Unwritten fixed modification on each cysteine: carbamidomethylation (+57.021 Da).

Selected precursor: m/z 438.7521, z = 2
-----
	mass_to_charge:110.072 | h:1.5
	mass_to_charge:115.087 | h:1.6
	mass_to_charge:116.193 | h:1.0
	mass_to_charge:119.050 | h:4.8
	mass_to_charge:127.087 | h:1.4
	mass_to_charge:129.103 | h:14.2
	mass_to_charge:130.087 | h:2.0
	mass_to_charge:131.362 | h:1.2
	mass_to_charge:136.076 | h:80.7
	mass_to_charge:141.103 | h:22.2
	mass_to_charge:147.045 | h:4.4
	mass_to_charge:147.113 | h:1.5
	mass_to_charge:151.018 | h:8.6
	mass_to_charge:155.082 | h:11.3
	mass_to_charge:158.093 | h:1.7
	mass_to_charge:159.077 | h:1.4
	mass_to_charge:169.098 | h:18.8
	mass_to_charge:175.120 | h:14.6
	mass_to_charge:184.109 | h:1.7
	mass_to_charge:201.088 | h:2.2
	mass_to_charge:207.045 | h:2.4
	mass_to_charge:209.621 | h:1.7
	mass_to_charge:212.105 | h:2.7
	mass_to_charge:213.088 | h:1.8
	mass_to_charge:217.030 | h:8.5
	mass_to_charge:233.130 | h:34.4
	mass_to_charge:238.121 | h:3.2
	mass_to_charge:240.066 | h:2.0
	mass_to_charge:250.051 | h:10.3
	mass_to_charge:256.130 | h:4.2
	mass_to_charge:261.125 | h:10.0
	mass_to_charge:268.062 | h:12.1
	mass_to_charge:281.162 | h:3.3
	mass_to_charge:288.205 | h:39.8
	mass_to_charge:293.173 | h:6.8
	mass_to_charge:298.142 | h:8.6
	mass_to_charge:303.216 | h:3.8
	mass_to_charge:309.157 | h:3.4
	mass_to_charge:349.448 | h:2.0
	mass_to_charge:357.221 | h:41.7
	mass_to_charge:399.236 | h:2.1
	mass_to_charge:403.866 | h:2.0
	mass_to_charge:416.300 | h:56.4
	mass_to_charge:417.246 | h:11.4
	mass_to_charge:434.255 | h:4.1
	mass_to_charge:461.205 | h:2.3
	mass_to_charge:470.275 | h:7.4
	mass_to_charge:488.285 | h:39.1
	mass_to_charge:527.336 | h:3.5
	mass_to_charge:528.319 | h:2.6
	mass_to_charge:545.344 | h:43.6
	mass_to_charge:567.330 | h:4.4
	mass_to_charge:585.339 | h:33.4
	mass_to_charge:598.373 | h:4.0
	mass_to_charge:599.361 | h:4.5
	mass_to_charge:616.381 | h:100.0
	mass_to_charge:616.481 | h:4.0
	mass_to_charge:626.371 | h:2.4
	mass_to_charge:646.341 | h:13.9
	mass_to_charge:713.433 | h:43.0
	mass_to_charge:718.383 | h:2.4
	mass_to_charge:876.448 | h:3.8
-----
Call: YPAEIRK - 99%
Theoretical neutral mass: 875.4865 Da; Precursor mass error: +3.6 ppm; Matched intensity: 64%; Cleavages seen: 6 of 6; Organism: Homo sapiens; Stretches of unproven order: none
Explained peaks:
147.11: y1 +K
303.22: y2 +R
416.30: y3 +I
545.34: y4 +E
616.38: y5 +A
713.43: y6 +P
357.22: y6++
261.13: b2 +YP
461.21: b4 +AE
129.10: y1-H2O
130.09: y1-NH3
527.34: y4-H2O
528.32: y4-NH3
598.37: y5-H2O
233.13: a2
141.10: int. PA-CO
169.10: int. PA
201.09: int. AE
298.14: int. PAE
399.24: int. EIR
470.28: int. AEIR
567.33: int. PAEIR
136.08: immonium Y

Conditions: Organism of origin: Homo sapiens. Protein cleavage by trypsin. Dissociation method: HCD.